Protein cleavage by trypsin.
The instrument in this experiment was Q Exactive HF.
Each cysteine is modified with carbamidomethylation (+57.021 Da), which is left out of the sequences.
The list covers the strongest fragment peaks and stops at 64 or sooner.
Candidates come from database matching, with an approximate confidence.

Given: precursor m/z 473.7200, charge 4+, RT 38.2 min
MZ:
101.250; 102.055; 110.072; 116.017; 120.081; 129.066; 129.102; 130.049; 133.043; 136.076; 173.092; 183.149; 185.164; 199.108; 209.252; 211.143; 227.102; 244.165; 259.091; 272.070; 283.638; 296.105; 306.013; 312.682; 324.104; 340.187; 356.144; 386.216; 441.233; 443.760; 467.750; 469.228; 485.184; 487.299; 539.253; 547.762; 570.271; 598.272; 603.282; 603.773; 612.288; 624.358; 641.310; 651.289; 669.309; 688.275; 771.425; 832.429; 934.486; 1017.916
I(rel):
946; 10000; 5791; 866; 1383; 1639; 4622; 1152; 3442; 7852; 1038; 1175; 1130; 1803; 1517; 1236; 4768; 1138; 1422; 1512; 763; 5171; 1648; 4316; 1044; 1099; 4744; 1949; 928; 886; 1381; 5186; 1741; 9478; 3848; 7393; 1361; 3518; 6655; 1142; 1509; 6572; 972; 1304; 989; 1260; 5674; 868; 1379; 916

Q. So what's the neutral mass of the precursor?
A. It comes to 1890.851 Da, via (m/z − 1.00728) × 4.

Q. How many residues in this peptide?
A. Its length is 15 residues.

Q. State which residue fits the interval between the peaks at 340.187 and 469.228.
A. That is a gap of 129.041, so it matches glutamate (E) (residue mass 129.043).

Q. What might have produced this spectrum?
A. LPEEEAECYFHSRPK [very strong]

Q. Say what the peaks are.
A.
E immonium 102.055
y4 487.299
Y immonium 136.076
y8²⁺ 547.762
y9-H2O²⁺ 603.282
y5 624.358
H immonium 110.072
y6 771.425
b4 469.228
internal CY-CO 296.105
internal PE 227.102
internal PEE 356.144
y1-H2O 129.102
y5²⁺ 312.682
y8-NH3²⁺ 539.253
b5 598.272
C(cam) immonium 133.043
y6²⁺ 386.216
internal PE-CO 199.108
internal PEEE 485.184
y9²⁺ 612.288
internal EE 259.091
F immonium 120.081
y7²⁺ 467.750
y7 934.486
b6-H2O 651.289
b2 211.143
a2 183.149
y9-NH3²⁺ 603.773
y2 244.165
b3 340.187
internal CY 324.104
b6 669.309
a6 641.310
a4 441.233